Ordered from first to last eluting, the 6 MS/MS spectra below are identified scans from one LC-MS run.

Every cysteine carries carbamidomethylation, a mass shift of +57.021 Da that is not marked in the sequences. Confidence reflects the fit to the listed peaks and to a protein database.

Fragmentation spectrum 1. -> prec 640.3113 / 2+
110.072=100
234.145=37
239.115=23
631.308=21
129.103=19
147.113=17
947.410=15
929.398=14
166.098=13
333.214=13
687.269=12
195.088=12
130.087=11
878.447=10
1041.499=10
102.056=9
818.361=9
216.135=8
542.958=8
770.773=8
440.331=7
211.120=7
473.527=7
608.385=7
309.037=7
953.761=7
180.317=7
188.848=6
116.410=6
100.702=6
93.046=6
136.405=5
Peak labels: 147.113: y1+, 234.145: y2+, 333.214: y3+, 947.410: b8+, 129.103: y1-H2O+, 130.087: y1-NH3+, 216.135: y2-H2O+, 929.398: b8-H2O+, 631.308: parent-H2O++, 102.056: Imm-E
Putative peptide: KPDSEENFVSK
Confidence: 0.90
Molecular formula: C55H86N14O21
Error: -0.9 ppm
Measured neutral mass: 1278.608 Da
Residues the ladder does not order: K1-F8

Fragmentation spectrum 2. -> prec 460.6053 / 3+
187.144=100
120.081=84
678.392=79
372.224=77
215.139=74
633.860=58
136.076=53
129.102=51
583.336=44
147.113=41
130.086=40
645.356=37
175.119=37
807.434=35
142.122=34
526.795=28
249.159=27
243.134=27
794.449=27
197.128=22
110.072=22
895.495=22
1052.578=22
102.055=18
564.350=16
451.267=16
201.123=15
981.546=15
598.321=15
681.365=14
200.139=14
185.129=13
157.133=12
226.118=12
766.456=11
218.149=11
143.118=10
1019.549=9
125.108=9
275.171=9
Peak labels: 147.113: y1+, 218.149: y2+, 275.171: y3+, 372.224: y4+, 598.321: y6+, 981.546: y9+, 1052.578: y10+, 526.795: y10++, 583.336: y11++, 633.860: y12++, 215.139: b2+, 129.102: y1-H2O+, 130.086: y1-NH3+, 200.139: y2-H2O+, 201.123: y2-NH3+, 197.128: b2-H2O+, 187.144: a2+, 157.133: int. LA-CO, 185.129: int. LA, 226.118: int. PGA, 102.055: Imm-E
Putative peptide: ITLANLRPEPGAK
Confidence: 0.99
Molecular formula: C61H106N18O18
Error: +0.6 ppm
Measured neutral mass: 1378.794 Da
Residues the ladder does not order: N5-R7, P8-E9

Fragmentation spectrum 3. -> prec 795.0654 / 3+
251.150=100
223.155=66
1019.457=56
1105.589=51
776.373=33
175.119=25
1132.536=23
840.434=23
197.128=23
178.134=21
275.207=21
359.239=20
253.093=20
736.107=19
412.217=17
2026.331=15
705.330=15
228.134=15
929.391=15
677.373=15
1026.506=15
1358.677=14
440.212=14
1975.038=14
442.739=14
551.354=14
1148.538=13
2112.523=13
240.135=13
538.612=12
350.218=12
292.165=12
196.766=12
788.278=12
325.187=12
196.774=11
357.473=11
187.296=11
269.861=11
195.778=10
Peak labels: 275.207: y2+, 551.354: y4+, 1105.589: y9+, 251.150: b2+, 350.218: b3+, 677.373: b6+, 840.434: b7+, 1026.506: b8+, 223.155: a2+, 325.187: int. PLN, 440.212: int. DPLN
Putative peptide: HLVQAQYWHDPLNDDLYKK
Confidence: 0.90
Molecular formula: C110H159N29O31
Error: -0.5 ppm
Measured neutral mass: 2382.174 Da
Residues the ladder does not order: H1-L2, Q4-Q6, H9-D10, P11-D15, L16-Y17

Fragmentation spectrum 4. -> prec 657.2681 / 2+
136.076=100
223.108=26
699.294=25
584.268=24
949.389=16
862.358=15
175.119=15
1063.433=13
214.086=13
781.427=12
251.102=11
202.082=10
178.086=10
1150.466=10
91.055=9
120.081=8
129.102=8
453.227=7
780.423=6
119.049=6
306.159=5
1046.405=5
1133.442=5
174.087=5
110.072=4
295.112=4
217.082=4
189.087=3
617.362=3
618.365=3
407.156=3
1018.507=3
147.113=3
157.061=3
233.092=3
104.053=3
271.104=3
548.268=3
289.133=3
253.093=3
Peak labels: 175.119: y1+, 306.159: y2+, 453.227: y3+, 584.268: y4+, 699.294: y5+, 862.358: y6+, 949.389: y7+, 1063.433: y8+, 1150.466: y9+, 251.102: b2+, 289.133: y2-NH3+, 1046.405: y8-NH3+, 1133.442: y9-NH3+, 233.092: b2-H2O+, 223.108: a2+, 174.087: int. SN-CO, 202.082: int. SN, 104.053: Imm-M, 120.081: Imm-F, 136.076: Imm-Y
Putative peptide: YSNSYDMFMR
Confidence: 0.99
Molecular formula: C57H80N14O18S2
Error: +0.0 ppm
Measured neutral mass: 1312.522 Da
Residues the ladder does not order: none

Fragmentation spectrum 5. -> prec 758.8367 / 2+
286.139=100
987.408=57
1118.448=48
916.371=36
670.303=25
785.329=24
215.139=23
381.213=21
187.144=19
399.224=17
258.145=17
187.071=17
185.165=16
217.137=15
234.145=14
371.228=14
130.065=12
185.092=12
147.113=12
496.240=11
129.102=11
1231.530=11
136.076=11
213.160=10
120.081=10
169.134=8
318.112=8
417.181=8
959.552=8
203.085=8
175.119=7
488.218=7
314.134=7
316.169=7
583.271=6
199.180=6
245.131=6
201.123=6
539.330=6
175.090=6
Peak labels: 147.113: y1+, 234.145: y2+, 381.213: y3+, 496.240: y4+, 583.271: y5+, 670.303: y6+, 785.329: y7+, 916.371: y8+, 987.408: y9+, 1118.448: y10+, 1231.530: y11+, 187.071: b2+, 286.139: b3+, 399.224: b4+, 129.102: y1-H2O+, 258.145: a3+, 371.228: a4+, 175.090: int. MA-CO, 185.165: int. VI-CO, 203.085: int. MA, 213.160: int. VI, 217.137: int. IM-CO, 245.131: int. IM, 316.169: int. IMA, 318.112: int. AMD, 120.081: Imm-F
Putative peptide: ADVIMAMDSSDFSK
Confidence: 0.99
Molecular formula: C63H101N15O24S2
Error: +0.2 ppm
Measured neutral mass: 1515.659 Da
Residues the ladder does not order: A1-D2

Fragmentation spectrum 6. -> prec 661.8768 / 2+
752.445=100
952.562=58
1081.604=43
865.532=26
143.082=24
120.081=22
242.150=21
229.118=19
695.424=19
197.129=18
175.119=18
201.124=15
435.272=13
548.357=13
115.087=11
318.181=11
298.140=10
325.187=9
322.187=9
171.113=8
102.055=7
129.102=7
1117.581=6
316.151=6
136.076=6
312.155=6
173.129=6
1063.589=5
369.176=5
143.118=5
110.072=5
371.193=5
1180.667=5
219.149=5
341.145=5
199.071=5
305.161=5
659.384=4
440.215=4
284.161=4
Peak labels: 175.119: y1+, 322.187: y2+, 435.272: y3+, 548.357: y4+, 695.424: y5+, 752.445: y6+, 865.532: y7+, 952.562: y8+, 1081.604: y9+, 1180.667: y10+, 143.082: b2+, 242.150: b3+, 371.193: b4+, 305.161: y2-NH3+, 1063.589: y9-H2O+, 440.215: b5-H2O+, 115.087: a2+, 143.118: int. AV-CO, 171.113: int. AV, 173.129: int. SI-CO, 201.124: int. SI, 229.118: int. VE, 298.140: int. VES-H2O, 316.151: int. VES, 318.181: int. IGF, 102.055: Imm-E, 120.081: Imm-F
Putative peptide: AAVESIGFILFR
Confidence: 0.99
Molecular formula: C63H99N15O16
Error: -0.3 ppm
Measured neutral mass: 1321.739 Da
Residues the ladder does not order: none

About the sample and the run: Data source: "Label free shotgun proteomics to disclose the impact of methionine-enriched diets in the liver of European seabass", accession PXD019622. The biological source of the sample is Dicentrarchus labrax. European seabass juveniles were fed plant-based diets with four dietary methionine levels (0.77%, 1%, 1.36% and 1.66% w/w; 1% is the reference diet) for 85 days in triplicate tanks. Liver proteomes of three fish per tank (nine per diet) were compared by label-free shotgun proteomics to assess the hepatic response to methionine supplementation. Sample details: material: liver; time: 85 days of feeding. Cleaved with trypsin. The mass spectrometer was Q Exactive.